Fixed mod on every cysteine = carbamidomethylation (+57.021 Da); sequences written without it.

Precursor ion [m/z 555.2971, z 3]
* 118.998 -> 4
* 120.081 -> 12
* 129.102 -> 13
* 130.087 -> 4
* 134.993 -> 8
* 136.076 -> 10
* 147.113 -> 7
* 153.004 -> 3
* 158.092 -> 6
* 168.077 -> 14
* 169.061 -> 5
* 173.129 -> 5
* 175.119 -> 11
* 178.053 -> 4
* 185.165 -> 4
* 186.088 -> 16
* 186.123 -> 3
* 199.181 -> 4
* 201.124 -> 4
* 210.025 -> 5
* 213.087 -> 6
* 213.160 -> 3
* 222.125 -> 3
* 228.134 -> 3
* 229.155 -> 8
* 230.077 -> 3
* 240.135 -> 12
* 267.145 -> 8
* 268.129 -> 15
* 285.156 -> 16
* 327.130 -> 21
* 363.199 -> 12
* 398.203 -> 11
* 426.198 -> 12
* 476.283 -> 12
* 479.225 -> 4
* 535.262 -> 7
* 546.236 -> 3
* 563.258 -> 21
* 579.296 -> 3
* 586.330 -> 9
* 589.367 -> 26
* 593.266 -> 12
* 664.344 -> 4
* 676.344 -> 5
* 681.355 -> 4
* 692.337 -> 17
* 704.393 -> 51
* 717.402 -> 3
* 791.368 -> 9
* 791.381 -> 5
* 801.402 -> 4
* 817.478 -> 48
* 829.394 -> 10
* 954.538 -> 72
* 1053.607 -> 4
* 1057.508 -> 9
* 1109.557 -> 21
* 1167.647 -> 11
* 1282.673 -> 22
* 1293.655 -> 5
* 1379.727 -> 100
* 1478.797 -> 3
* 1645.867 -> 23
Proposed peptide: QGVPDNVHIDLLTSR 0.99
PTMs: none | Formula: C71H118N22O24 | Calculated monoisotopic mass: 1662.8689 Da | Precursor mass error: +0.3 ppm | Bonds covered: 12 of 14 | Protein match: E3 ubiquitin-protein ligase UBR1 (UBR1, P19812) | Neutral mass: 1662.869 Da | Order not fixed by the main ion series: Q1-G2, T13-S14
Identified fragments: 175.119 (y1), 363.199 (y3), 476.283 (y4), 589.367 (y5), 704.393 (y6), 817.478 (y7), 954.538 (y8), 1053.607 (y9), 1167.647 (y10), 1282.673 (y11), 1379.727 (y12), 1478.797 (y13), 186.088 (b2), 285.156 (b3), 168.077 (b2-H2O), 169.061 (b2-NH3), 267.145 (b3-H2O), 268.129 (b3-NH3), 479.225 (b5-H2O), 593.266 (b6-H2O), 692.337 (b7-H2O), 829.394 (b8-H2O), 1057.508 (b10-H2O), 158.092 (a2), 213.087 (internal PD), 230.077 (internal DN), 327.130 (internal PDN), 426.198 (internal VPDN), 563.258 (internal PDNVH), 676.344 (internal PDNVHI)

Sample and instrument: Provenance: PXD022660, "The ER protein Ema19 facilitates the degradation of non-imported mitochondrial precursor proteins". The study's record names Chlamydomonas reinhardtii and Saccharomyces cerevisiae. The sample: material: cell lysate; medium: full medium with 2% glucose; extract: GFP-Trap co-immunoprecipitation, on-bead tryptic digest. enzyme=trypsin. Instrument | Q Exactive HF. The software merged each recognised isotope cluster into one peak at charge 1.